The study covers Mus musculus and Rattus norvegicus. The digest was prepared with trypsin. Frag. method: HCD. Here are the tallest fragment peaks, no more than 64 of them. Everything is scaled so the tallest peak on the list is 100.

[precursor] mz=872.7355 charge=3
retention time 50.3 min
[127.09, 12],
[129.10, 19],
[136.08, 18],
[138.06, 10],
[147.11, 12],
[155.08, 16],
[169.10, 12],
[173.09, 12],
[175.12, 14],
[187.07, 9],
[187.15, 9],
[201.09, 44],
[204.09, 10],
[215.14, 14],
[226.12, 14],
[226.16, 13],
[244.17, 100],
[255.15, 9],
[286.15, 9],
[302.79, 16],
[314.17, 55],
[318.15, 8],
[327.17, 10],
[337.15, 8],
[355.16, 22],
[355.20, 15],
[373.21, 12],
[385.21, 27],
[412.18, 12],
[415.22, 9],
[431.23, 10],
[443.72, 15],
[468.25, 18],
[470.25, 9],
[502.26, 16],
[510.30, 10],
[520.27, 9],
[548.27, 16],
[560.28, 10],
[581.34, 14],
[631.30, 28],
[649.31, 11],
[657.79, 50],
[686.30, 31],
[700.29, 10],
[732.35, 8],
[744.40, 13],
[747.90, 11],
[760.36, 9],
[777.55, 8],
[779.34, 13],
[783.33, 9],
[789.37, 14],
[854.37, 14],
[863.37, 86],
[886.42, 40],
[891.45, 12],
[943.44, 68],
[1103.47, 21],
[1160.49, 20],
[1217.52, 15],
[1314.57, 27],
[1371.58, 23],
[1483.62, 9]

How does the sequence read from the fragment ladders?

Precursor neutral mass is 2615.185 Da (m/z 872.7355, charge state 3+).

y ions, from the C-terminus, starting at water plus a proton (19.018):
y1 147.11: +128.09 = K
y2 244.17: +97.06 = P
y3 373.21: +129.04 = E
y4 502.26: +129.05 = E
y5 631.30: +129.04 = E
y6 732.35: +101.05 = T
y7 789.37: +57.02 = G
y8 886.42: +97.05 = P
y9 943.44: +57.02 = G
y10 1103.47: +160.03 = C(+57.02)
y11 1160.49: +57.02 = G
y12 1217.52: +57.03 = G
y13 1314.57: +97.05 = P
y14 1371.58: +57.01 = G
How far from the last y ion to MH+? 1244.61 = a gap of unknown composition

With a proton (1.007) as the starting point, the b ladder from the N-terminus reads:
b2 201.09: +200.08 = a gap, perhaps A + E
b3 314.17: +113.08 = L/I
b4 385.21: +71.04 = A
b5 548.27: +163.06 = Y
b6 649.31: +101.04 = T
b8 891.45: +242.14 = a gap, perhaps E + L/I, or K + N

Across the two ladders, b 891.45 to the complement of y 1371.58: 354.17 = a gap of unknown composition

These steps get as far as (200.08 Da)LAYT(242.14 Da)(354.17 Da)GPGGC[Carbamidomethyl]GPGTEEEPK, leaving the gaps open. L is written for L/I.

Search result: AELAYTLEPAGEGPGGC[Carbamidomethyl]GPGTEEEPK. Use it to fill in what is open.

Gap 200.08 -> AE (200.080)
Gap 242.14 -> LE (242.127)
Gap 354.17 -> PAGE (354.154)
Whole peptide: calculated 2615.170 Da, measured 2615.185.

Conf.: 99%
Assigned peaks: 127.09 int GP-CO | 129.10 y1-H2O | 136.08 Y immonium | 147.11 y1 | 155.08 int GP | 169.10 int PA | 173.09 a2 | 187.07 int GE | 187.15 int TL-CO | 201.09 b2 | 215.14 int TL | 226.12 int PAG | 226.16 y2-H2O | 244.17 y2 | 314.17 b3 | 355.20 y3-H2O | 373.21 y3 | 385.21 b4 | 412.18 int PAGEG | 443.72 y8++ | 502.26 y4 | 548.27 b5 | 631.30 y5 | 649.31 b6 | 657.79 y13++ | 686.30 y14++ | 732.35 y6 | 744.40 b7-H2O | 789.37 y7 | 854.37 y18-H2O++ | 863.37 y18++ | 886.42 y8 | 891.45 b8 | 943.44 y9 | 1103.47 y10 | 1160.49 y11 | 1217.52 y12 | 1314.57 y13 | 1371.58 y14 | 1483.62 y15-NH3